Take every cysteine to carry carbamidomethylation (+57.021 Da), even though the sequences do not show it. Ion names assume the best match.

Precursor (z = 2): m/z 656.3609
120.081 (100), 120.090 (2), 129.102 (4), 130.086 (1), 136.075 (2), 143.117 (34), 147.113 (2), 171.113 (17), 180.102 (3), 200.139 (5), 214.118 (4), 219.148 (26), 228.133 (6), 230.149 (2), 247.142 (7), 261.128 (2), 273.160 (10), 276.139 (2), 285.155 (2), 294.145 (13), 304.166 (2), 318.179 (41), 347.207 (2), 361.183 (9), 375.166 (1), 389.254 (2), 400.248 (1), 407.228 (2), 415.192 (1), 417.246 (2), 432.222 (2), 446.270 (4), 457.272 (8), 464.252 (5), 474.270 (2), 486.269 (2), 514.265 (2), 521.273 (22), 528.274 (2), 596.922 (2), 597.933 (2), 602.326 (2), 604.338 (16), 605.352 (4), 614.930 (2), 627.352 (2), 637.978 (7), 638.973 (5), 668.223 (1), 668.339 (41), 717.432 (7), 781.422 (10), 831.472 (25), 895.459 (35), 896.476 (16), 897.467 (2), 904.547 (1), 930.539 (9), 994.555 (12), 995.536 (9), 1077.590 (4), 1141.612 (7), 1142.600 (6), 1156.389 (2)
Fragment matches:
mz,ion
147.113,y1+
294.145,y2+
407.228,y3+
464.252,y4+
521.273,y5+
668.339,y6+
781.422,y7+
895.459,y8+
994.555,y9+
1141.612,y10+
171.113,b2+
318.179,b3+
417.246,b4+
129.102,y1-H2O+
130.086,y1-NH3+
230.149,y2-CH4SO+
457.272,y5-CH4SO+
604.338,y6-CH4SO+
831.472,y8-CH4SO+
930.539,y9-CH4SO+
514.265,b5-NH3+
627.352,b6-NH3+
143.117,a2+
389.254,a4+
200.139,internal-NI-CO
214.118,internal-VN
219.148,internal-FV-CO
228.133,internal-NI
247.142,internal-FV
361.183,internal-FVN
375.166,internal-GGIM[Oxidation]
432.222,internal-NIFG
474.270,internal-IFVN
120.081,immonium F
Match: GIFVNIFGGIM[Oxidation]K
Est. probability: 0.99
Elemental formula: C62H98N14O15S; Error: +1.2 ppm; Share of listed intensity explained: 82%; Bonds covered: 10 of 11; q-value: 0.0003; From protein: Succinate--CoA ligase [ADP-forming] subunit beta (sucC, P80886); Protein positions: 313-324; Protein's organism: Bacillus subtilis; Precursor neutral mass: 1310.707 Da

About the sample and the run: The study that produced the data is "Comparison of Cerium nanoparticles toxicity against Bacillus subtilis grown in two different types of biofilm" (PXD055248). The sample was taken from Bacillus subtilis. The study compares the proteome of Bacillus subtilis grown in two biofilm modes, pellicle biofilm and swarming, and the bacterial response to cerium oxide and SiO2 nanoparticles at high and low concentrations in each mode. Shotgun proteomics was used to find differences linked to growth mode, such as sporulation, and to nanoparticle exposure, such as iron homeostasis. Experimental condition: strain: NCIB3610. Proteins were subjected to digestion with trypsin. Which instrument? Q Exactive.